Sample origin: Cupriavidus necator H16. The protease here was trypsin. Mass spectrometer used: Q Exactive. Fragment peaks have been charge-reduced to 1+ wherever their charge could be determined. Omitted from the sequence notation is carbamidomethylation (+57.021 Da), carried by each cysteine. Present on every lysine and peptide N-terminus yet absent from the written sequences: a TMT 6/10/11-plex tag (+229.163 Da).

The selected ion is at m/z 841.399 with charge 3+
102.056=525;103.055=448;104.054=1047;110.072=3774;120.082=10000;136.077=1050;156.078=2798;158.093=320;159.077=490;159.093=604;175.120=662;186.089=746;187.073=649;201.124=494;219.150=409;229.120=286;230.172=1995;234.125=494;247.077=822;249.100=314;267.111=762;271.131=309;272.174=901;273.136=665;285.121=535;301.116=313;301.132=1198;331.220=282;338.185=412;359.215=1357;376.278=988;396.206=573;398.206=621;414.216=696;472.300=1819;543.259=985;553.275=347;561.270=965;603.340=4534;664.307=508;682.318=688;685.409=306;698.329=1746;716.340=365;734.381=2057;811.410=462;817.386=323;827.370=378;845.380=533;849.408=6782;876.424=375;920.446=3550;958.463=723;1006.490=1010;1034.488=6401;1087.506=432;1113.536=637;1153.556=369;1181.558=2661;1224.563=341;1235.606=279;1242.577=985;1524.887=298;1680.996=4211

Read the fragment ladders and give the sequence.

Precursor m/z 841.399, charge 3+, neutral mass 2521.175 Da.

Series: y; read from: C-terminus; start: water plus a proton (19.018):
y1 156.078: +137.060 = H
y2 285.121: +129.043 = E
y3 398.206: +113.085 = L/I
y4 561.270: +163.064 = Y
y5 698.329: +137.059 = H
y6 811.410: +113.081 = L/I
y? 1113.536: +302.126 = a stretch that the mass alone does not identify
y? 1242.577: +129.041 = E
From the last y ion to the intact peptide (MH+): 1279.61 = a stretch that the mass alone does not identify

The b ions, taken from the N-terminus, build up from a proton (1.007):
b1 359.215: +358.208 = E with the terminal +229.16
b2 472.300: +113.085 = L/I
b3 603.340: +131.040 = M
b4 734.381: +131.041 = M
b5 849.408: +115.027 = D
b6 920.446: +71.038 = A
b7 1034.488: +114.042 = N
b8 1181.558: +147.070 = F

Between the cleavages of b 1181.558 and y 1242.577, by the precursor mass: 99.05 = V

Together the steps give ELMMDANFVE{302.126}LHYLEH, with each open stretch written as its mass. I and L are not distinguished.

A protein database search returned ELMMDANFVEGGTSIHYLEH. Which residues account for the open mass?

GGTS weighs 302.123, for the gap of 302.126.
Whole peptide: calculated 2521.182 Da, measured 2521.175.

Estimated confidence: firm
Peak labels:
102.056,E immonium
104.054,M immonium
110.072,H immonium
120.082,F immonium
136.077,Y immonium
156.078,y(1)
158.093,internal-AN-CO
159.077,internal-GT
186.089,internal-AN
187.073,internal-DA
201.124,internal-SI
229.120,internal-VE
230.172,whole tag
247.077,internal-MD
267.111,y(2)-H2O
273.136,internal-HY-CO
285.121,y(2)
301.116,internal-DAN
301.132,internal-HY
331.220,a(1)
338.185,internal-SIH
359.215,b(1)
398.206,y(3)
414.216,internal-IHY
472.300,b(2)
543.259,y(4)-H2O
561.270,y(4)
603.340,b(3)
698.329,y(5)
734.381,b(4)
811.410,y(6)
849.408,b(5)
920.446,b(6)
1006.490,a(7)
1034.488,b(7)
1113.536,y(10)
1153.556,a(8)
1181.558,b(8)
1224.563,y(11)-H2O
1242.577,y(11)